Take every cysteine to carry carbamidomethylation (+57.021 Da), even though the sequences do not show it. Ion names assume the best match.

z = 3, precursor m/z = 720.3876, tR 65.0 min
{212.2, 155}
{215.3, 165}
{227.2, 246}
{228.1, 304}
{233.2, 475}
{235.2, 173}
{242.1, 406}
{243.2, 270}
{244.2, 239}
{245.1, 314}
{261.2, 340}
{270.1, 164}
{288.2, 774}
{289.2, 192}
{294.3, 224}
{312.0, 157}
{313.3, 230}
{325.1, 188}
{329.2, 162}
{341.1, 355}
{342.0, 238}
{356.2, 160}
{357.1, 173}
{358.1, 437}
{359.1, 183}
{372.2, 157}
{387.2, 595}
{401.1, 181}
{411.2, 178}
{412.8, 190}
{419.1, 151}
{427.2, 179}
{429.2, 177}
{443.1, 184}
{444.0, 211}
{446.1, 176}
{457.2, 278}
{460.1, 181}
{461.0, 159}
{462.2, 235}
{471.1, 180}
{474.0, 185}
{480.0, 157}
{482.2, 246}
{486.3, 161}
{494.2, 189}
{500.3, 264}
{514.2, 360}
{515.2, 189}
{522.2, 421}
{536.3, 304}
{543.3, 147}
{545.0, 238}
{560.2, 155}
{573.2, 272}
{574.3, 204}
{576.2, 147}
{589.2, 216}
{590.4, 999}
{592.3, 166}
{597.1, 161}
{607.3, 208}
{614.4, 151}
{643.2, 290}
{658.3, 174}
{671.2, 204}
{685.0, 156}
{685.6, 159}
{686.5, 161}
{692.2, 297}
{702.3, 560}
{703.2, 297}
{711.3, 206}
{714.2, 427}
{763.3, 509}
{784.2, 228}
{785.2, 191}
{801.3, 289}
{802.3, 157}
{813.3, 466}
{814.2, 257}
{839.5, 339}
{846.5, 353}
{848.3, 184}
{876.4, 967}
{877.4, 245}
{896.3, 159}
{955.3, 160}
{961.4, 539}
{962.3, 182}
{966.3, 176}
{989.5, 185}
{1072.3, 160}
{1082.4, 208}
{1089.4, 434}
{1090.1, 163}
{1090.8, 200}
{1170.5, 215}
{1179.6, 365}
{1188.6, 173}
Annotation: 288.2 [y2 +LR]; 387.2 [y3 +V]; 500.3 [y4 +L]; 686.5 [y5 +W]; 846.5 [y6 +C]; 961.4 [y7 +D]; 1089.4 [y8 +Q]; 1188.6 [y9 +V]; 242.1 [b2 +LQ]; 356.2 [b3 +N]; 427.2 [b4 +A]; 702.3 [b7 +FGA]; 801.3 [b8 +V]; 486.3 [b10^2 +LG]; 270.1 [y2-H2O]; 703.2 [b7 M+1]; 802.3 [b8 M+1]; 962.3 [y7 M+1]
Best candidate: LQNAFGAVLGVQDCWLVLR, firm
Mods: only the fixed ones
Precursor error: +2.4 ppm
Backbone bonds with an ion: 13 of 18
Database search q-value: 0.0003
Organism: Bacillus subtilis
Order not shown by the fragments: L1-Q2, F5-A7, L9-G10, L18-R19

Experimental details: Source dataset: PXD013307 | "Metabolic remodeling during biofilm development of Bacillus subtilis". Sample from Bacillus subtilis subsp. subtilis NCIB 3610 = ATCC 6051 = DSM 10. Recorded for this sample: strain: NCIB 3610; material: pellicle biofilm cells; time: 28 h. Protease for the digest: trypsin. For these spectra the fragmentation method was HCD. Fragment m/z values are accurate only to about 0.5.